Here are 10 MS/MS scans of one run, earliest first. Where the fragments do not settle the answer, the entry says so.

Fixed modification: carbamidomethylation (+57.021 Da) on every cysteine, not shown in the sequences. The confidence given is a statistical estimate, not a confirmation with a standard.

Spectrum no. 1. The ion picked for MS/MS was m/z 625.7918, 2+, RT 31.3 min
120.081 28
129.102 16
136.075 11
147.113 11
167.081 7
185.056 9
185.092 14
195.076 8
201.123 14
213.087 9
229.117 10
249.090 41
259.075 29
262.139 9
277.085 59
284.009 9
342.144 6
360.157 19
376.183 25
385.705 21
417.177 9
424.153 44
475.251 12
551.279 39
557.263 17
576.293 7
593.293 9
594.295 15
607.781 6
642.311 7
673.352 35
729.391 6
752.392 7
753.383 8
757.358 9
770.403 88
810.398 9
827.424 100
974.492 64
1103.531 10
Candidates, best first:
1. M(ox)EFGPPTVNDK (prob. 0.99)
Error: +3.3 ppm
Bond coverage: 10 of 10
Matched peaks:
120.081 28 imm. F
129.102 16 y_1-H2O
136.075 11 unknown
147.113 11 y_1
167.081 7 unknown
185.056 9 unknown
185.092 14 unknown
195.076 8 unknown
201.123 14 internal-TV
213.087 9 b_2-CH4SO
229.117 10 unknown
249.090 41 a_2
259.075 29 b_2-H2O
262.139 9 y_2
277.085 59 b_2
284.009 9 unknown
342.144 6 unknown
360.157 19 b_3-CH4SO
376.183 25 y_3
385.705 21 y_7²⁺
417.177 9 b_4-CH4SO
424.153 44 b_3
475.251 12 y_4
551.279 39 unknown
557.263 17 unknown
576.293 7 y_5
593.293 9 unknown
594.295 15 unknown
607.781 6 unknown
642.311 7 unknown
673.352 35 y_6
729.391 6 unknown
752.392 7 y_7-H2O
753.383 8 y_7-NH3
757.358 9 unknown
770.403 88 y_7
810.398 9 y_8-NH3
827.424 100 y_8
974.492 64 y_9
1103.531 10 y_10

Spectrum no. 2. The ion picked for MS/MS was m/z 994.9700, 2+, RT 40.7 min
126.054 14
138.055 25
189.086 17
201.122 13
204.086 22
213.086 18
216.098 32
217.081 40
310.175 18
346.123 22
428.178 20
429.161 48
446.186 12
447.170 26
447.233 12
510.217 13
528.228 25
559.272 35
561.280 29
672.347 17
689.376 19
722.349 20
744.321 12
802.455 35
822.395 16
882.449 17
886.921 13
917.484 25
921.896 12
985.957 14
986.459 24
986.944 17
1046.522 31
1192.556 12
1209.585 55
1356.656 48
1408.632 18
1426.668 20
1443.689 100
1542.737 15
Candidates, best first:
1. SQ(deam)ETVSFYEDLKNHYK (prob. 0.99)
Error: +4.6 ppm
Bond coverage: 14 of 15
Matched peaks:
126.054 14 unknown
138.055 25 unknown
189.086 17 a_2
201.122 13 internal-TV
204.086 22 unknown
213.086 18 unknown
216.098 32 unknown
217.081 40 b_2
310.175 18 y_2
346.123 22 b_3
428.178 20 unknown
429.161 48 b_4-H2O
446.186 12 unknown
447.170 26 b_4
447.233 12 y_3
510.217 13 unknown
528.228 25 b_5-H2O
559.272 35 unknown
561.280 29 y_4
672.347 17 y_5-NH3
689.376 19 y_5
722.349 20 y_11²⁺
744.321 12 unknown
802.455 35 y_6
822.395 16 y_13²⁺
882.449 17 unknown
886.921 13 y_14²⁺
917.484 25 y_7
921.896 12 b_15²⁺
985.957 14 prec-H2O²⁺
986.459 24 prec-NH3²⁺
986.944 17 unknown
1046.522 31 y_8
1192.556 12 y_9-NH3
1209.585 55 y_9
1356.656 48 y_10
1408.632 18 unknown
1426.668 20 y_11-NH3
1443.689 100 y_11
1542.737 15 y_12

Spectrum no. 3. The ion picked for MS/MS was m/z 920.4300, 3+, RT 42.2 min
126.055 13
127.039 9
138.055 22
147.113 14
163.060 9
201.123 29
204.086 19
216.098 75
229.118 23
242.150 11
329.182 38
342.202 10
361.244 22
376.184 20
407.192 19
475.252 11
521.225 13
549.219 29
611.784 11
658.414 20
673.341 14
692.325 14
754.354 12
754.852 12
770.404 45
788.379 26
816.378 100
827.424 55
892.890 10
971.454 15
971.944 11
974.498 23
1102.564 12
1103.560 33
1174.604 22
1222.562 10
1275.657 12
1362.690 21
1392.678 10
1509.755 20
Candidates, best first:
1. Q(deam)HYHPGLPPPDVADMEFGPPTVNDK (prob. 0.75)
2. QHYHPGLPPPDVADMEFGPPTVNDK via the M+1 peak (prob. 0.15)
The 1 Da shift has two readings: isotope or deamidation.
Matched peaks under the best match:
126.055 13 unknown
127.039 9 unknown
138.055 22 unknown
147.113 14 y_1
163.060 9 unknown
201.123 29 internal-TV
204.086 19 unknown
216.098 75 unknown
229.118 23 unknown
242.150 11 unknown
329.182 38 unknown
342.202 10 unknown
361.244 22 unknown
376.184 20 y_3
407.192 19 internal-PPPD
475.252 11 y_4
521.225 13 unknown
549.219 29 b_4-H2O
611.784 11 b_11-H2O²⁺
658.414 20 unknown
673.341 14 unknown
692.325 14 unknown
754.354 12 b_14-H2O²⁺
754.852 12 b_14-NH3²⁺
770.404 45 y_7
788.379 26 unknown
816.378 100 b_7-H2O
827.424 55 y_8
892.890 10 unknown
971.454 15 unknown
971.944 11 unknown
974.498 23 y_9
1102.564 12 unknown
1103.560 33 unknown
1174.604 22 unknown
1222.562 10 b_11-H2O
1275.657 12 unknown
1362.690 21 unknown
1392.678 10 b_13-H2O
1509.755 20 unknown

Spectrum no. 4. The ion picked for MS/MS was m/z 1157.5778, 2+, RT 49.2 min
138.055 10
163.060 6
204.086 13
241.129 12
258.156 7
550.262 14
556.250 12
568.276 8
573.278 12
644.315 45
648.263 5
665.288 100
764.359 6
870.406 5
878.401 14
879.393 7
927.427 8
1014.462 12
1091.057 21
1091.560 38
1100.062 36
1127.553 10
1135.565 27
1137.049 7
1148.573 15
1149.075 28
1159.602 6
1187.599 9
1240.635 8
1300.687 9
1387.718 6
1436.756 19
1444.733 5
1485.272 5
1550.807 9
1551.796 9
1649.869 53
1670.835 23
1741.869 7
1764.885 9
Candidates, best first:
1. TRYEDVNPVLLSGPEAPWRD (prob. 0.99)
Error: +0.9 ppm
Bond coverage: 13 of 19
Matched peaks:
138.055 10 unknown
163.060 6 unknown
204.086 13 unknown
241.129 12 b_2-NH3
258.156 7 b_2
550.262 14 b_4
556.250 12 y_4-NH3
568.276 8 unknown
573.278 12 y_4
644.315 45 y_5
648.263 5 b_5-NH3
665.288 100 b_5
764.359 6 b_6
870.406 5 y_7
878.401 14 b_7
879.393 7 unknown
927.427 8 y_8
1014.462 12 y_9
1091.057 21 b_19²⁺
1091.560 38 b_19²⁺ M+1
1100.062 36 unknown
1127.553 10 y_10
1135.565 27 unknown
1137.049 7 unknown
1148.573 15 prec-H2O²⁺
1149.075 28 prec-NH3²⁺
1159.602 6 a_10
1187.599 9 b_10
1240.635 8 y_11
1300.687 9 b_11
1387.718 6 b_12
1436.756 19 y_13
1444.733 5 b_13
1485.272 5 unknown
1550.807 9 y_14
1551.796 9 unknown
1649.869 53 y_15
1670.835 23 b_15
1741.869 7 b_16
1764.885 9 y_16

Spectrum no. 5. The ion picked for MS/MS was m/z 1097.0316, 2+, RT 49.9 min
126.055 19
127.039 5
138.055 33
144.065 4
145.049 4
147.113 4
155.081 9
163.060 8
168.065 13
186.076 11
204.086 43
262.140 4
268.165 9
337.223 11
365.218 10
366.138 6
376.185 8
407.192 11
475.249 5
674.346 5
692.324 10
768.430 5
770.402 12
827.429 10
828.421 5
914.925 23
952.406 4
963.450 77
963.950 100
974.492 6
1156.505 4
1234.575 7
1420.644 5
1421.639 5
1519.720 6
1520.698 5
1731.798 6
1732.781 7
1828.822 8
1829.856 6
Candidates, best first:
1. PGLPPPDVADMEFGPPTVNDK (prob. 0.99)
Error: +1.2 ppm
Bond coverage: 15 of 20
Matched peaks:
126.055 19 unknown
127.039 5 unknown
138.055 33 unknown
144.065 4 unknown
145.049 4 unknown
147.113 4 y_1
155.081 9 b_2
163.060 8 unknown
168.065 13 unknown
186.076 11 unknown
204.086 43 unknown
262.140 4 y_2
268.165 9 b_3
337.223 11 a_4
365.218 10 b_4
366.138 6 unknown
376.185 8 y_3
407.192 11 internal-PPPD
475.249 5 y_4
674.346 5 b_7
692.324 10 unknown
768.430 5 unknown
770.402 12 y_7
827.429 10 y_8
828.421 5 unknown
914.925 23 y_17²⁺
952.406 4 unknown
963.450 77 y_18²⁺
963.950 100 y_18²⁺ M+1
974.492 6 y_9
1156.505 4 unknown
1234.575 7 y_11
1420.644 5 y_13
1421.639 5 y_13 M+1
1519.720 6 y_14
1520.698 5 b_15
1731.798 6 y_16
1732.781 7 unknown
1828.822 8 y_17
1829.856 6 unknown

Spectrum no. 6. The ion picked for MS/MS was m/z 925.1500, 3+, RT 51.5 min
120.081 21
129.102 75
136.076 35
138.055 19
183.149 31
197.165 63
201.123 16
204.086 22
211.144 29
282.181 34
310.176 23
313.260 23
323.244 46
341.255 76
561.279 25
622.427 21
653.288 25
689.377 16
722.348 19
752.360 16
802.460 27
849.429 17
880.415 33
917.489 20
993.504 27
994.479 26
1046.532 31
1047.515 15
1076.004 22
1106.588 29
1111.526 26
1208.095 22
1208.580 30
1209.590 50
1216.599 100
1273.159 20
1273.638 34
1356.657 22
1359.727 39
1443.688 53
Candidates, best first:
1. KVLPLAYSQETVSFYEDLKNHYK via the M+1 peak (prob. 0.90)
Bond coverage: 14 of 22
Matched peaks:
120.081 21 imm. F
129.102 75 y_1-H2O
136.076 35 imm. Y
138.055 19 unknown
183.149 31 unknown
197.165 63 unknown
201.123 16 internal-TV
204.086 22 unknown
211.144 29 b_2-NH3
282.181 34 internal-PLA
310.176 23 y_2
313.260 23 a_3
323.244 46 b_3-H2O
341.255 76 b_3
561.279 25 y_4
622.427 21 b_6
653.288 25 unknown
689.377 16 y_5
722.348 19 y_11²⁺
752.360 16 unknown
802.460 27 y_6
849.429 17 unknown
880.415 33 unknown
917.489 20 y_7
993.504 27 unknown
994.479 26 y_16²⁺
1046.532 31 y_8
1047.515 15 unknown
1076.004 22 y_17²⁺
1106.588 29 b_19²⁺
1111.526 26 y_18²⁺
1208.095 22 y_20-NH3²⁺
1208.580 30 unknown
1209.590 50 y_9
1216.599 100 y_20²⁺
1273.159 20 y_21²⁺
1273.638 34 unknown
1356.657 22 y_10
1359.727 39 unknown
1443.688 53 y_11

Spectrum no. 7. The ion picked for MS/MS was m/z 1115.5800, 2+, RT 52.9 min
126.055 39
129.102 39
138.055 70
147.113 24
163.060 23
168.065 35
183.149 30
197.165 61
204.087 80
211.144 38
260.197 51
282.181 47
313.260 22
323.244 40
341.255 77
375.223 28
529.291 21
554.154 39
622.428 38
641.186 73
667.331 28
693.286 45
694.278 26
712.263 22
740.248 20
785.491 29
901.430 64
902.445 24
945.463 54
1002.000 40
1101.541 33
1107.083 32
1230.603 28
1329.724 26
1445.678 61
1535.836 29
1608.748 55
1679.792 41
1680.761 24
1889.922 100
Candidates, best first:
1. KVLPLAYSQETVSFYEDLK (prob. 0.90)
Error: -5.1 ppm
Bond coverage: 12 of 18
Matched peaks:
126.055 39 unknown
129.102 39 y_1-H2O
138.055 70 unknown
147.113 24 y_1
163.060 23 unknown
168.065 35 unknown
183.149 30 unknown
197.165 61 unknown
204.087 80 unknown
211.144 38 b_2-NH3
260.197 51 y_2
282.181 47 internal-PLA
313.260 22 a_3
323.244 40 b_3-H2O
341.255 77 b_3
375.223 28 y_3
529.291 21 unknown
554.154 39 unknown
622.428 38 b_6
641.186 73 unknown
667.331 28 y_5
693.286 45 unknown
694.278 26 unknown
712.263 22 unknown
740.248 20 unknown
785.491 29 b_7
901.430 64 y_7
902.445 24 unknown
945.463 54 y_16²⁺
1002.000 40 y_17²⁺
1101.541 33 y_9
1107.083 32 prec-NH3²⁺
1230.603 28 y_10
1329.724 26 unknown
1445.678 61 y_12
1535.836 29 unknown
1608.748 55 y_13
1679.792 41 y_14
1680.761 24 unknown
1889.922 100 y_16

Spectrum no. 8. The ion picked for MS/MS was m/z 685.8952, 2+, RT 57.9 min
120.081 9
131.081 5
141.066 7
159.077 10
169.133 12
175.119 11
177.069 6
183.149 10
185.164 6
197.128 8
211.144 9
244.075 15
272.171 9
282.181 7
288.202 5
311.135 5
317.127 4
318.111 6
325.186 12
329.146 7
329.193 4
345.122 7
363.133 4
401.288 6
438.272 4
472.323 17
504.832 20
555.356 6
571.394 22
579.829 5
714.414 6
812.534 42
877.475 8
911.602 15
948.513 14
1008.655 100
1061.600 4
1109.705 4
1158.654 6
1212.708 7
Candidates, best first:
1. TCTPVQLVALIR (prob. 0.99)
Error: +0.5 ppm
Bond coverage: 9 of 11
Matched peaks:
120.081 9 unknown
131.081 5 unknown
141.066 7 unknown
159.077 10 unknown
169.133 12 internal-PV-CO
175.119 11 y_1
177.069 6 unknown
183.149 10 unknown
185.164 6 unknown
197.128 8 internal-PV
211.144 9 unknown
244.075 15 b_2-H2O
272.171 9 unknown
282.181 7 unknown
288.202 5 y_2
311.135 5 unknown
317.127 4 unknown
318.111 6 unknown
325.186 12 internal-PVQ
329.146 7 unknown
329.193 4 unknown
345.122 7 b_3-H2O
363.133 4 b_3
401.288 6 y_3
438.272 4 internal-PVQL
472.323 17 y_4
504.832 20 y_9²⁺
555.356 6 y_10²⁺
571.394 22 y_5
579.829 5 unknown
714.414 6 unknown
812.534 42 y_7
877.475 8 unknown
911.602 15 y_8
948.513 14 unknown
1008.655 100 y_9
1061.600 4 unknown
1109.705 4 y_10
1158.654 6 unknown
1212.708 7 unknown

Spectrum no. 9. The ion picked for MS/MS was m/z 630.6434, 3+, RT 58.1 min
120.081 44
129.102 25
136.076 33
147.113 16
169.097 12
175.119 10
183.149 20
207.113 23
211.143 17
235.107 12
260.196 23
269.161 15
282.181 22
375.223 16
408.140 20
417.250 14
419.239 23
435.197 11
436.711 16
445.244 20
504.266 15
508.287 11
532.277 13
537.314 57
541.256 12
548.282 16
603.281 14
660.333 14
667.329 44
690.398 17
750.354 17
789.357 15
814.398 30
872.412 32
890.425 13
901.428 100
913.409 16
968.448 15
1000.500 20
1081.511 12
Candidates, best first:
1. PLAYSQETVSFYEDLK (prob. 0.99)
Error: -0.6 ppm
Bond coverage: 13 of 15
Matched peaks:
120.081 44 imm. F
129.102 25 y_1-H2O
136.076 33 imm. Y
147.113 16 y_1
169.097 12 unknown
175.119 10 unknown
183.149 20 a_2
207.113 23 internal-AY-CO
211.143 17 b_2
235.107 12 internal-AY
260.196 23 y_2
269.161 15 unknown
282.181 22 b_3
375.223 16 y_3
408.140 20 internal-YED
417.250 14 a_4
419.239 23 unknown
435.197 11 unknown
436.711 16 unknown
445.244 20 b_4
504.266 15 y_4
508.287 11 unknown
532.277 13 b_5
537.314 57 unknown
541.256 12 unknown
548.282 16 unknown
603.281 14 unknown
660.333 14 b_6
667.329 44 y_5
690.398 17 unknown
750.354 17 unknown
789.357 15 unknown
814.398 30 y_6
872.412 32 b_8-H2O
890.425 13 b_8
901.428 100 y_7
913.409 16 unknown
968.448 15 unknown
1000.500 20 y_8
1081.511 12 unknown

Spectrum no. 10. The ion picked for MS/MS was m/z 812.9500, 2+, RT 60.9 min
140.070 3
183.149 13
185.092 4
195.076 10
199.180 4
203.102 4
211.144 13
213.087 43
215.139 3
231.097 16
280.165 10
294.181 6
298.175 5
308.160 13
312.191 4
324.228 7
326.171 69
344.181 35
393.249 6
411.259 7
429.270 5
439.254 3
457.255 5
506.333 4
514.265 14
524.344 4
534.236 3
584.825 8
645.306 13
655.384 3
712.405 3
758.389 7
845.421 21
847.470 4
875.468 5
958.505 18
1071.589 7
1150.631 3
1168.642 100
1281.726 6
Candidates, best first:
1. ETLLPLLSLMGYFK (prob. 0.90)
Error: -5.6 ppm
Bond coverage: 10 of 13
Matched peaks:
140.070 3 unknown
183.149 13 internal-LP-CO
185.092 4 unknown
195.076 10 unknown
199.180 4 unknown
203.102 4 a_2
211.144 13 internal-LP
213.087 43 b_2-H2O
215.139 3 internal-TL
231.097 16 b_2
280.165 10 unknown
294.181 6 y_2
298.175 5 unknown
308.160 13 unknown
312.191 4 unknown
324.228 7 internal-LLP
326.171 69 b_3-H2O
344.181 35 b_3
393.249 6 unknown
411.259 7 internal-PLLS
429.270 5 unknown
439.254 3 b_4-H2O
457.255 5 unknown
506.333 4 unknown
514.265 14 y_4
524.344 4 internal-PLLSL
534.236 3 unknown
584.825 8 y_10²⁺
645.306 13 y_5
655.384 3 internal-PLLSLM
712.405 3 unknown
758.389 7 y_6
845.421 21 y_7
847.470 4 unknown
875.468 5 unknown
958.505 18 y_8
1071.589 7 y_9
1150.631 3 unknown
1168.642 100 unknown
1281.726 6 y_11

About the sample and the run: Source species: Homo sapiens. Which fragmentation method? HCD.